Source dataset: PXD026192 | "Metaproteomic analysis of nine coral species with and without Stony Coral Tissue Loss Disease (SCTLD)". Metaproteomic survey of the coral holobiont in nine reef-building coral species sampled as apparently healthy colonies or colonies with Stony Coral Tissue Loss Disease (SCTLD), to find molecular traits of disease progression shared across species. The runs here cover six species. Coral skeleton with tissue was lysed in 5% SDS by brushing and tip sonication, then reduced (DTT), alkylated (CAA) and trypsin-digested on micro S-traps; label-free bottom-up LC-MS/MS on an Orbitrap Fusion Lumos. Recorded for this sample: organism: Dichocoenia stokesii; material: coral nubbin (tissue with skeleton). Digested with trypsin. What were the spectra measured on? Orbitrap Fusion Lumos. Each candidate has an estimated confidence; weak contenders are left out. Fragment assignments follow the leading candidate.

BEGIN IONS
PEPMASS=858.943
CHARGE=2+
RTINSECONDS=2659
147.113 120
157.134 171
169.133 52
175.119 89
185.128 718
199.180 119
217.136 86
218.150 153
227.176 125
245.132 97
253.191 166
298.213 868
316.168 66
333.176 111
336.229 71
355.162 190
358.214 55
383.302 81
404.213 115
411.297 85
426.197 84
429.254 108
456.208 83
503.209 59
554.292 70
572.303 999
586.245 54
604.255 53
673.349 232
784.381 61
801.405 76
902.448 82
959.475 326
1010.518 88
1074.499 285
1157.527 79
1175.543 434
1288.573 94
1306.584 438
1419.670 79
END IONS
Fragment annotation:
147.113: y1+ +K
218.150: y2+ +A
333.176: y3+ +D
404.213: y4+ +A
572.303: y6+ +PA
673.349: y7+ +T
801.405: y8+ +Q
902.448: y9+ +T
959.475: y10+ +G
1074.499: y11+ +D
1175.543: y12+ +T
185.128: b2+ +IA
316.168: b3+ +M
429.254: b4+ +L
554.292: y6-H2O+
784.381: y8-NH3+
1157.527: y12-H2O+
157.134: a2+
199.180: int(LI-CO)
217.136: int(ML-CO)
227.176: int(LI)
245.132: int(ML)
355.162: int(PAAD)
358.214: int(MLI)
426.197: int(PAADA)
Leading candidate: IAMLITDGTQTPAADAK - 99%
Modifications: none
Calculated monoisotopic mass: 1715.8764 Da
Backbone bonds with an ion: 14 of 16
Residues whose order the peaks leave open: I1-A2, P12-A13